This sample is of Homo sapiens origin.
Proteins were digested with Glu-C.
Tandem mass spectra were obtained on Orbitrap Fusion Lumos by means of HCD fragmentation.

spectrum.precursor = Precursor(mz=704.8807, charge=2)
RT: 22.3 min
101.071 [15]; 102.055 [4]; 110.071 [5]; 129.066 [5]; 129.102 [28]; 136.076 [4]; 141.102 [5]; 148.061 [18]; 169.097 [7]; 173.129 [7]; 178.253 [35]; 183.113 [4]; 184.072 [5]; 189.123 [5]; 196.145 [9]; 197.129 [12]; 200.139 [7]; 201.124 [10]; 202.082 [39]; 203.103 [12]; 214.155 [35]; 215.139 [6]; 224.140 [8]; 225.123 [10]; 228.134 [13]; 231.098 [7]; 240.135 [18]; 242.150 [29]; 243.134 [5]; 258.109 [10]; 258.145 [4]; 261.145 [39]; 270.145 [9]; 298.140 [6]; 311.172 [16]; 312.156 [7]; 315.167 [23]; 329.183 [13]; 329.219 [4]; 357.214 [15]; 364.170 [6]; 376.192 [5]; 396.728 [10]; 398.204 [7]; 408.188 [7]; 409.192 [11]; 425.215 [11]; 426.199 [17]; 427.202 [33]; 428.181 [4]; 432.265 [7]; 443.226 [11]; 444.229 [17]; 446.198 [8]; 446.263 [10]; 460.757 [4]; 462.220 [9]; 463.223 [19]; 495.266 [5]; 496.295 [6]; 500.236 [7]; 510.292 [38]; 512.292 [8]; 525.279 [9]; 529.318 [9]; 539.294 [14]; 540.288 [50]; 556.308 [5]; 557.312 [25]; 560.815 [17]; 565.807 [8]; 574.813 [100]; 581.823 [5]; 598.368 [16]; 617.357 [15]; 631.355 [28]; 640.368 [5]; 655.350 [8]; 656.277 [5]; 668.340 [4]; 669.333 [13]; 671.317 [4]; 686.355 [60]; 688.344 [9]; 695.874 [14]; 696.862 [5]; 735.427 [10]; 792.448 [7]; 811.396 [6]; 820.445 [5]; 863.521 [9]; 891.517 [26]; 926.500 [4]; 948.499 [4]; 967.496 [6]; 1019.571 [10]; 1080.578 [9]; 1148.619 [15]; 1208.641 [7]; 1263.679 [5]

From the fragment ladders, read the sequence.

With m/z 704.8807 and charge 2+, the precursor has a neutral mass of 1407.747 Da.

y series from the C-terminal end, starting value H2O + H+ (19.018):
y1 148.061: +129.043 = E
y2 261.145: +113.084 = L/I
y 811.396: +550.251 = a gap, not read here
y 967.496: +156.100 = R
y 1080.578: +113.082 = L/I
y 1208.641: +128.063 = Q
Last y ion to whole peptide (MH+): 200.11 = a gap, perhaps L/I + S, or T + V

Reading from the N-terminal end, the b series starts at a proton (1.007):
b2 201.124: +200.117 = a gap, perhaps L/I + S, or T + V
b3 329.183: +128.059 = Q
b5 598.368: +269.185 = a gap, perhaps L/I + R
b6 735.427: +137.059 = H
b7 792.448: +57.021 = G
b8 891.517: +99.069 = V
b9 1019.571: +128.054 = Q
b10 1148.619: +129.048 = E
From the last b ion up to MH+ less water: 242.12 = a gap, perhaps E + L/I, or K + N

Together the steps give [200.117]QLRHGVQELE, with each open stretch written as its mass. L stands for leucine or isoleucine, which have the same mass.

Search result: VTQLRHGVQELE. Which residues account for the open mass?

200.117 = VT (calculated 200.116)
Calculated mass 1407.747 Da; observed 1407.747 Da.

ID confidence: 99%
Fragment assignments: y1 (148.061), y2 (261.145), y7 (811.396), y8 (967.496), y9 (1080.578), y10 (1208.641), y11++ (655.350), b2 (201.124), b3 (329.183), b5 (598.368), b6 (735.427), b7 (792.448), b7++ (396.728), b8 (891.517), b8++ (446.263), b9 (1019.571), b9++ (510.292), b10 (1148.619), b10++ (574.813), b11++ (631.355), y2-H2O (243.134), y4-H2O (500.236), b2-H2O (183.113), b3-H2O (311.172), b3-NH3 (312.156), b10-H2O++ (565.807), a2 (173.129), a8 (863.521), parent-H2O++ (695.874), Q immonium (101.071), E immonium (102.055), H immonium (110.071)